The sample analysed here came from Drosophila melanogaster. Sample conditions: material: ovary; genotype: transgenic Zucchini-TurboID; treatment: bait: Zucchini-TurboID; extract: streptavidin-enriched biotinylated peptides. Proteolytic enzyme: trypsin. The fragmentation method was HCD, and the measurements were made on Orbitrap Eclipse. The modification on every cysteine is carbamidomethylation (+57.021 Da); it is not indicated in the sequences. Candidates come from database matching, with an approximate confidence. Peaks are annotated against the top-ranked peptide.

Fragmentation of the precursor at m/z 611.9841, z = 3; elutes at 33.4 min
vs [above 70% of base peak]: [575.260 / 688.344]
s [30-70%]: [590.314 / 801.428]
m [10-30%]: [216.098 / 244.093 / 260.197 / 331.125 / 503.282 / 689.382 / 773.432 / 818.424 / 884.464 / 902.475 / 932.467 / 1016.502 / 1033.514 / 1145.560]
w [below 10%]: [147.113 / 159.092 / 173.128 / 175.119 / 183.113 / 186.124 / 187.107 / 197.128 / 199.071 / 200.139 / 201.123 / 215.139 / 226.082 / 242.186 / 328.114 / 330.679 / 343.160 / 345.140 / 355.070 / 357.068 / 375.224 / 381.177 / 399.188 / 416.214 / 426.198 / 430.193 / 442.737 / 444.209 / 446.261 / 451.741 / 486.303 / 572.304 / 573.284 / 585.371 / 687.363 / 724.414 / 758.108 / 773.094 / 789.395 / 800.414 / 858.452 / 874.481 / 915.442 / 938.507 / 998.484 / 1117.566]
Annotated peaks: y1 = 147.113; int. VS = 187.107; int. IT-18 = 197.128; int. IT = 215.139; int. TN = 216.098; int. NE-18 = 226.082; y2-18 = 242.186; int. NE = 244.093; y2 = 260.197; int. SGAD = 331.125; int. NEV = 343.160; int. TNE = 345.140; y3 = 375.224; int. NEVS = 430.193; b8-18^2+ = 442.737; int. TNEV = 444.209; y4 = 446.261; b8^2+ = 451.741; y5 = 503.282; y6-18 = 572.304; b10^2+ = 573.284; b5 = 575.260; y6 = 590.314; b6 = 688.344; y7 = 689.382; a7 = 773.432; y8-18 = 800.414; b7 = 801.428; y8 = 818.424; a8 = 874.481; b8-18 = 884.464; b8 = 902.475; y9-17 = 915.442; y9 = 932.467; y10 = 1033.514; a10 = 1117.566; b10 = 1145.560
Possible sequences: {"ARMTDIITNEVSGADLK": "99%"}
PTMs: none
Molecular formula: C76H132N22O28S
Calculated monoisotopic mass: 1832.9302 Da
Mass error: +0.1 ppm
Intensity explained: 82%
Bonds covered: 12 of 16
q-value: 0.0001
Species: Drosophila melanogaster
Observed mass: 1832.930 Da
Order not shown by the fragments: A1-D5